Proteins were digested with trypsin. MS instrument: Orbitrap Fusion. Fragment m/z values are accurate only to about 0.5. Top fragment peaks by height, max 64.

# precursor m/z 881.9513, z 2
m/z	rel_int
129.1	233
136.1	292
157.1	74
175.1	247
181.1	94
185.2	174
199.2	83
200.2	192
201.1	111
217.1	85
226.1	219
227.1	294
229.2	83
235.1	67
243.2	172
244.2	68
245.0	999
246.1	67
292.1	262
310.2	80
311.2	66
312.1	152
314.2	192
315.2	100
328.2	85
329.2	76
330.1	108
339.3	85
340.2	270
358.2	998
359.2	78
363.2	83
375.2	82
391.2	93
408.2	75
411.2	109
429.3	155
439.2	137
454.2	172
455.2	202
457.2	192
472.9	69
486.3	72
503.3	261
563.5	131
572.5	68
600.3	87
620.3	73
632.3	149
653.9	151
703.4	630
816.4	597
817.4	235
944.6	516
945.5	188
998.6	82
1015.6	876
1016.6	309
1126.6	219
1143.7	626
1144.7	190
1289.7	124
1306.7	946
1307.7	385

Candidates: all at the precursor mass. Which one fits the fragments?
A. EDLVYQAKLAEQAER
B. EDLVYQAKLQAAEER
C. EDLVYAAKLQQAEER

It is A, EDLVYQAKLAEQAER. Count the b and y ions that match: 17 for A, 15 for B and 12 for C.

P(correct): 0.99
Peak identities: 136.1 is imm Y, 157.1 is y1-H2O, 175.1 is y1, 217.1 is a2, 227.1 is b2-H2O, 245.0 is b2, 330.1 is a3, 340.2 is b3-H2O, 358.2 is b3, 359.2 is b3 13C, 375.2 is y3, 429.3 is a4, 439.2 is b4-H2O, 457.2 is b4, 472.9 is y8++, 486.3 is y4-NH3, 503.3 is y4, 563.5 is y10-H2O++, 572.5 is y10++, 620.3 is b5, 632.3 is y5, 653.9 is y11++, 703.4 is y6, 816.4 is y7, 817.4 is y7 13C, 944.6 is y8, 945.5 is y8 13C, 998.6 is y9-NH3, 1015.6 is y9, 1016.6 is y9 13C, 1126.6 is y10-NH3, 1143.7 is y10, 1144.7 is y10 13C, 1306.7 is y11, 1307.7 is y11 13C